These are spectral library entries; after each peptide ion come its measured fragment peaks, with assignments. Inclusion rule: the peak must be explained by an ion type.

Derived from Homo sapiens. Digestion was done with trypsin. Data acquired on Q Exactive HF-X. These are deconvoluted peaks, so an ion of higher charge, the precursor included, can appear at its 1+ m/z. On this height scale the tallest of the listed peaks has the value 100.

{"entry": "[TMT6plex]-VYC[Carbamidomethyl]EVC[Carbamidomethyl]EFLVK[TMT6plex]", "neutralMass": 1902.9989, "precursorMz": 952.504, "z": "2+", "m_z": [102.055, 120.081, 133.043, 136.076, 230.171, 290.081, 301.244, 324.102, 329.239, 376.276, 389.149, 437.149, 453.144, 464.307, 475.345, 492.302, 552.212, 588.429, 624.338, 652.333, 735.498, 753.381, 781.376, 852.450, 864.540, 880.444, 943.503, 1012.481, 1024.571, 1040.476, 1123.640, 1141.524, 1169.519, 1252.682, 1288.592, 1316.586, 1412.712, 1429.670, 1528.739, 1575.776, 1904.008], "ab": [2, 6, 3, 4, 100, 7, 29, 3, 44, 52, 5, 5, 6, 4, 20, 16, 3, 11, 6, 9, 11, 11, 31, 5, 5, 18, 3, 3, 10, 10, 4, 6, 24, 4, 6, 18, 4, 12, 5, 9, 50], "label": ["immonium E", "immonium F", "immonium C(cam)", "immonium Y", "tag ion", "internal C[Carbamidomethyl]E", "a1", "internal YC[Carbamidomethyl]", "b1", "y1", "internal C[Carbamidomethyl]EV", "internal C[Carbamidomethyl]EF", "internal YC[Carbamidomethyl]E", "a2", "y2", "b2", "internal YC[Carbamidomethyl]EV", "y3", "a3", "b3", "y4", "a4", "b4", "a5", "y5", "b5", "prec-H2O^2", "a6", "y6", "b6", "y7", "a7", "b7", "y8", "a8", "b8", "y9", "b9", "b10", "y10", "prec"]}
ID confidence: 99%

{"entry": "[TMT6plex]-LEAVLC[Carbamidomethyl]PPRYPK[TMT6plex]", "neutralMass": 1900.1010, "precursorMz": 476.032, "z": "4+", "m_z": [102.055, 133.043, 136.076, 230.170, 274.122, 315.259, 343.254, 351.214, 376.276, 444.302, 472.297, 473.329, 515.339, 543.334, 614.408, 636.394, 642.403, 755.487, 775.467, 792.493, 872.519, 889.546, 969.572, 986.599, 1129.606, 1146.630, 1259.714], "ab": [2, 16, 8, 34, 2, 3, 10, 3, 26, 4, 39, 15, 10, 68, 8, 7, 43, 11, 3, 4, 7, 22, 12, 100, 3, 45, 26], "label": ["immonium E", "immonium C(cam)", "immonium Y", "tag ion", "internal LC[Carbamidomethyl]", "a1", "b1", "internal PPR", "y1", "a2", "b2", "y2", "a3", "b3", "a4", "y3", "b4", "b5", "y4-NH3", "y4", "y5-NH3", "y5", "y6-NH3", "y6", "y7-NH3", "y7", "y8"]}
ID confidence: 99%

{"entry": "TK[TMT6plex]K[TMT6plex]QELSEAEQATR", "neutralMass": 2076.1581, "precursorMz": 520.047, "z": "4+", "m_z": [101.071, 102.055, 158.093, 175.119, 230.170, 259.141, 276.167, 347.203, 441.302, 458.235, 459.317, 472.818, 475.263, 586.295, 604.306, 615.365, 675.341, 737.437, 804.384, 816.570, 891.417, 1045.677, 1073.672, 1186.759, 1402.831], "ab": [10, 20, 5, 29, 92, 11, 10, 31, 4, 6, 10, 19, 30, 6, 34, 11, 35, 9, 11, 32, 44, 33, 100, 24, 32], "label": ["immonium Q", "immonium E", "y1-NH3", "y1", "tag ion", "y2-NH3", "y2", "y3", "b2-H2O", "y4-NH3", "b2", "b4^2", "y4", "y5-H2O", "y5", "internal K[TMT6plex]QE", "y6", "b9^2", "y7", "b3", "y8", "a5", "b5", "b6", "b8"]}
ID confidence: 99%

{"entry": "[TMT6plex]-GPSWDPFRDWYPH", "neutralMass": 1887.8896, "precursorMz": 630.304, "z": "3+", "m_z": [110.071, 120.081, 136.076, 156.077, 159.092, 185.092, 217.134, 230.171, 235.119, 245.129, 253.130, 259.197, 287.192, 401.230, 443.282, 453.266, 471.277, 516.257, 657.357, 702.336, 772.384, 865.401, 1117.522, 1172.609, 1270.606, 1287.634, 1445.719, 1473.714, 1608.783, 1636.781], "ab": [38, 10, 43, 67, 25, 3, 4, 32, 50, 3, 46, 3, 15, 5, 5, 3, 17, 31, 7, 17, 100, 22, 8, 5, 2, 72, 20, 23, 26, 8], "label": ["immonium H", "immonium F", "immonium Y", "y1", "immonium W", "internal PS", "internal PF-CO", "tag ion", "y2-H2O", "internal PF", "y2", "a1", "b1", "internal PFR", "a3", "b3-H2O", "b3", "internal DPFR", "b4", "internal PFRDW", "b5", "internal PFRDWY", "y8", "b8", "b9-NH3", "b9", "a10", "b10", "a11", "b11"]}
ID confidence: 99%